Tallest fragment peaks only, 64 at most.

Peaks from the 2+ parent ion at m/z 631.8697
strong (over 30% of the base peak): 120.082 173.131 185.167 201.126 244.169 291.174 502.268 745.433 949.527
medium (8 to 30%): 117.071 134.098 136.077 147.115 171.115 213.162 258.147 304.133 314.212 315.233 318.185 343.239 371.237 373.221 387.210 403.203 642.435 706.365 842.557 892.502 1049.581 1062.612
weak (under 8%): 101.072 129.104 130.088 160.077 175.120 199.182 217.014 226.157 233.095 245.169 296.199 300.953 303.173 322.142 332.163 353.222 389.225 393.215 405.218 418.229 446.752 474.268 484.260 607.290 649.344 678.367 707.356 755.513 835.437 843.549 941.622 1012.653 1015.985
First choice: SLIGFPSFAVPK
How sure: high, 99%
Modifications: none | Formula: C62H95N13O15 | Theoretical neutral mass: 1261.7071 Da | Mass error: +14.1 ppm | Matched intensity: 57%
Identified fragments: F immonium (120.082) | y1-H2O (129.104) | y1-NH3 (130.088) | y1 (147.115) | internal IG (171.115) | a2 (173.131) | b2 (201.126) | y2-H2O (226.157) | y2 (244.169) | b3-H2O (296.199) | b3 (314.212) | internal IGF (318.185) | internal FPS (332.163) | y3 (343.239) | b4-H2O (353.222) | b4 (371.237) | y7(2+) (373.221) | internal PSFA (403.203) | internal SFAV (405.218) | y8(2+) (446.752) | y7 (745.433) | y8 (892.502) | y9 (949.527) | y10 (1062.612)

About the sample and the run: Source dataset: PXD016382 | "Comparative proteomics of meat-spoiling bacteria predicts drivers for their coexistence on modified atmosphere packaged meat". Recorded for this sample: material: bacterial cells; medium: meat simulation medium; time: exponential growth phase. enzyme=trypsin. Data were collected with HCD fragmentation on Q Exactive HF-X.